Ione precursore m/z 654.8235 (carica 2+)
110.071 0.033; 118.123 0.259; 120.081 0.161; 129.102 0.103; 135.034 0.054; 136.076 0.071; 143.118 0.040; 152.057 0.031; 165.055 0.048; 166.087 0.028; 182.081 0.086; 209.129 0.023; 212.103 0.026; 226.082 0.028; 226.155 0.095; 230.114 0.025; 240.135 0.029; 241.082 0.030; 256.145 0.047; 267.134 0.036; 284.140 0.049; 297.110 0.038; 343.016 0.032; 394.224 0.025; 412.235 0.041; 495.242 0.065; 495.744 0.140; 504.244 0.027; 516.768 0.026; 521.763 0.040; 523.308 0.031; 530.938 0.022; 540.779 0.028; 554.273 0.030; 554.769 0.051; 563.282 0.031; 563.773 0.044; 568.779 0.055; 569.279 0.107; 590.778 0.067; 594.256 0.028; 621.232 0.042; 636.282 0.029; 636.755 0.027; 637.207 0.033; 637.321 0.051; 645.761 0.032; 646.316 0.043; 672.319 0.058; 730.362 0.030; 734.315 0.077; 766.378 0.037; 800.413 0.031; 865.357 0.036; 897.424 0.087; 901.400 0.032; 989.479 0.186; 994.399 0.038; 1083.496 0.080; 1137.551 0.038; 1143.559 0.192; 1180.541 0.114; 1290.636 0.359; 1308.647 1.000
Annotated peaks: 166.087 -> y1; 267.134 -> y2; 766.378 -> y6; 897.424 -> y7; 1083.496 -> y8; 1180.541 -> y9; 590.778 -> y9(2+); 226.155 -> b2; 412.235 -> b3; 672.319 -> b5; 800.413 -> b6; 521.763 -> b8(2+); 1143.559 -> b9; 209.129 -> b2-NH3; 394.224 -> b3-H2O; 563.282 -> b9-H2O(2+); 563.773 -> b9-NH3(2+); 646.316 -> parent-NH3(2+); 1308.647 -> parent; 120.081 -> F immonium
Proposed sequence: KPWMEKNQTF
Confidence: 99%
Competing matches: none found
PTMs: none | Monoisotopic mass: 1307.6332 Da | Bond coverage: 8 of 9 | Species: Homo sapiens | Measured neutral mass: 1307.632 Da | Order not shown by the fragments: N7-Q8

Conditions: Derived from Homo sapiens. Recorded for this sample: material: primary tumor tissue (sigmoid colon); clinical group: colon adenocarcinoma; extract: HLA class I peptides (W6/32 immunoprecipitation). The experiment did not involve protease digestion of the sample. Instrument: Orbitrap Ascend.